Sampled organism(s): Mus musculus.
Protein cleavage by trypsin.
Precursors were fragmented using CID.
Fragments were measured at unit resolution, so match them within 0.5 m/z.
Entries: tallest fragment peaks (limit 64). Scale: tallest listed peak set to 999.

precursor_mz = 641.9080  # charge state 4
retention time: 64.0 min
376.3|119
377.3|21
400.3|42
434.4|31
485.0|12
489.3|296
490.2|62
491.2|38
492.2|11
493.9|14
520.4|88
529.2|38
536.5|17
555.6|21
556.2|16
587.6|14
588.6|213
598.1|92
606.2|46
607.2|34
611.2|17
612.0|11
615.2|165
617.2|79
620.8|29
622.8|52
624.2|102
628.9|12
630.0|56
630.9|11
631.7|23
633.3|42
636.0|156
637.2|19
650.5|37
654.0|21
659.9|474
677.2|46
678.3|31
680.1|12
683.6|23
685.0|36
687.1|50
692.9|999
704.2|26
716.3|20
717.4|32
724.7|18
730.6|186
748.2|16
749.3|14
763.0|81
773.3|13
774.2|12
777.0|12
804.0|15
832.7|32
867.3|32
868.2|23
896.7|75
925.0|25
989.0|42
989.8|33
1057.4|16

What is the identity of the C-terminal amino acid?
That is lysine (K).

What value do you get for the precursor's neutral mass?
Evaluating 4 × (m/z − 1.00728) gives 2563.603 Da.

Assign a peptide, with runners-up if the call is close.
(+229.16)-K(+229.16)K(+229.16)PFAFSLGQGQVIK(+229.16) (99%)

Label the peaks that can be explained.
376.3 (y(1)); 377.3 (y(1) 13C); 489.3 (y(2)); 490.2 (y(2) 13C); 588.6 (y(3)); 598.1 (b(10)³⁺); 659.9 (b(12)³⁺); 692.9 (b(13)³⁺); 730.6 (b(14)³⁺); 832.7 (b(9)²⁺); 896.7 (b(10)²⁺)

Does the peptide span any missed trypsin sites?
The sequence shows 1: after K1.

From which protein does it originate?
Peptidyl-prolyl cis-trans isomerase FKBP5 (Fkbp5, Q64378), residues 74 to 88.

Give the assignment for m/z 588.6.
That peak, m/z 588.6, is y(3): the last 3 residues (VIK), charge 1+.